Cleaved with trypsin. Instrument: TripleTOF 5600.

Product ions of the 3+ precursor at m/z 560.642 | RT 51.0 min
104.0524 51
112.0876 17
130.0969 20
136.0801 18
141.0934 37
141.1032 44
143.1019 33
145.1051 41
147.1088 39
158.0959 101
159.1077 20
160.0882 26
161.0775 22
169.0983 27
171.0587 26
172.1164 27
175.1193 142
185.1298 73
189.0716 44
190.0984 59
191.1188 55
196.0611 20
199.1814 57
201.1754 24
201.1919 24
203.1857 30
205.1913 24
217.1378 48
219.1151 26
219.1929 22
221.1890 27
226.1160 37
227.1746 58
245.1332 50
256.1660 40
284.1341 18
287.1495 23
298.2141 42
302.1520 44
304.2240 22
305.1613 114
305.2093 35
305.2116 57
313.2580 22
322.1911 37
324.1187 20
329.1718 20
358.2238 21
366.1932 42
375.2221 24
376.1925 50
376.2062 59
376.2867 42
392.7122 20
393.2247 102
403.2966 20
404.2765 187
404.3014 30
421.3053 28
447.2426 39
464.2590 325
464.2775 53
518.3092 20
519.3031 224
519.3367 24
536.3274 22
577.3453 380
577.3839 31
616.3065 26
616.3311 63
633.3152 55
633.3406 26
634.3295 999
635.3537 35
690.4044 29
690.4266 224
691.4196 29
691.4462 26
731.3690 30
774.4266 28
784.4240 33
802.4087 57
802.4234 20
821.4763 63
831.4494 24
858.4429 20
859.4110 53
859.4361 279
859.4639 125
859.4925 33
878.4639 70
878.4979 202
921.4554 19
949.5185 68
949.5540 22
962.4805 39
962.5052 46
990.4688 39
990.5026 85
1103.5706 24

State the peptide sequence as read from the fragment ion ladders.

A neutral mass of 1678.904 Da follows from the precursor at m/z 560.642 with charge 3+.

y series, C-terminal residue first, counted from water plus a proton (19.018):
y1 175.1193: +156.1015 = R
y2 322.1911: +147.0718 = F
y3 393.2247: +71.0336 = A
y4 464.2590: +71.0343 = A
y5 577.3453: +113.0863 = L/I
y6 690.4266: +113.0813 = L/I
y7 821.4763: +131.0497 = M
y8 878.4979: +57.0216 = G
y9 949.5185: +71.0206 = A
Final y -> MH+: 730.39 = an unread stretch

We read the b series from the N-terminus, starting from a proton (1.007):
b1 404.2765: +403.2692 = V with the terminal +304.21
b2 519.3031: +115.0266 = D
b3 634.3295: +115.0264 = D
b5 802.4234: +168.0939 = a gap consistent with A + P
b6 859.4361: +57.0127 = G
b8 1103.5706: +244.1345 = a gap consistent with F + P, or L/I + M

From b 634.3295, y 949.5185 and the neutral mass: 97.07 = P

The sequence assigned to this spectrum is [iTRAQ8plex]-VDDPAGMLLAAFR, and its computed mass is 1678.902 Da. The steps do not tell L from I, so the letters chosen there are not shown by the ladders.

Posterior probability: 99%
Assigned peaks: b3 (634.3295); y5 (577.3453); y4 (464.2590); b6 (859.4361); y6 (690.4266); b2 (519.3031); y8 (878.4979); b1 (404.2765); y1 (175.1193); y2-NH3 (305.1613); y3 (393.2247); b7 (990.5026); internal LA (185.1298); y9 (949.5185); y7 (821.4763); b3-H2O (616.3311); internal LL (227.1746); cleaved tag (305.2116); internal LL-CO (199.1814); imm M (104.0524); y3-NH3 (376.1925); internal ML (245.1332); internal ML-CO (217.1378); internal GML (302.1520); internal PA-CO (141.1032); a1 (376.2867); internal LLA (298.2141); internal LAA (256.1660); y4-NH3 (447.2426); internal PAG (226.1160); y2 (322.1911); b5-H2O (784.4240); a5 (774.4266); internal PA (169.0983); a6 (831.4494); b8 (1103.5706); b5 (802.4234); imm R-NH3 (112.0876)